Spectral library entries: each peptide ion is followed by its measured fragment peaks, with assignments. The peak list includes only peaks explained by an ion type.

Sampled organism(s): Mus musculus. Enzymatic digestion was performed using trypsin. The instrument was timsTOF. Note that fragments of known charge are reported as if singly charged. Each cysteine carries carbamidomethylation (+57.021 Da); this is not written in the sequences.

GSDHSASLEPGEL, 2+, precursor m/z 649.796
(102.055 38) <imm(E)> | (110.072 39) <imm(H)> | (132.102 39) <y1> | (243.133 40) <y2-H2O> | (284.124 85) <internal EPG> | (397.207 10) <y4-H2O> | (415.218 100) <y4> | (484.175 10) <b5> | (555.216 13) <b6> | (642.247 11) <b7> |
(737.321 17) <b8-H2O> | (755.333 16) <b8> | (856.373 10) <a9> | (866.361 18) <b9-H2O> | (884.373 79) <b9>
Est. probability: 99%